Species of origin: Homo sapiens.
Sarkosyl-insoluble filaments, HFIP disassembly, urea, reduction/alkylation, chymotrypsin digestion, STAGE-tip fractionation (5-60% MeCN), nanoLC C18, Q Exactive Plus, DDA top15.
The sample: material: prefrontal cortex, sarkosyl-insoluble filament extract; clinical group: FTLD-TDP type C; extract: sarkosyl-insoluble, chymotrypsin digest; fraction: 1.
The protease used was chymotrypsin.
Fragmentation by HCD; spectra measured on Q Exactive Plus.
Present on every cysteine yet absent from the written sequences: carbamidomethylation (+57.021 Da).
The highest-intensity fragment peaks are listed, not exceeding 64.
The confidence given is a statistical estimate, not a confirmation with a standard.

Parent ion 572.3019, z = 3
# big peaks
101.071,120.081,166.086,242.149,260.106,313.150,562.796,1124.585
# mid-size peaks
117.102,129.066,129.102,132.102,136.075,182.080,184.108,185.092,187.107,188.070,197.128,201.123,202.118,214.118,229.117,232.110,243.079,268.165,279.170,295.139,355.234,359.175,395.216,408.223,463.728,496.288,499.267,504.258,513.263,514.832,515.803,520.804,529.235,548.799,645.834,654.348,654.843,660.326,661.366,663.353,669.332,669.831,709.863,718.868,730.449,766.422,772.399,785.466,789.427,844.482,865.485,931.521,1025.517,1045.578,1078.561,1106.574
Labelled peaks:
166.086 → y1
279.170 → y2
260.106 → b2
359.175 → b3
463.728 → b8^2+
1025.517 → b9
513.263 → b9^2+
1124.585 → b10
562.796 → b10^2+
654.843 → b12^2+
718.868 → b13^2+
504.258 → b9-H2O^2+
1106.574 → b10-H2O
645.834 → b12-H2O^2+
709.863 → b13-H2O^2+
232.110 → a2
185.092 → int. PS
187.107 → int. VS
197.128 → int. VP
242.149 → int. QI
295.139 → int. PSQ-H2O
313.150 → int. PSQ
101.071 → imm(Q)
120.081 → imm(F)
Potential peptides:
1. VCVSKQHSVVPSQIF, very high
Mods: only the fixed ones
Molecular formula: C76H123N21O22S
Calculated monoisotopic mass: 1713.8872 Da
Mass error: -2.0 ppm
Taxon: Homo sapiens
Precursor neutral mass: 1713.884 Da
Specificity: one end was not made by the enzyme
Order not fixed by the main ion series: V1-C2, S4-S8, P11-S12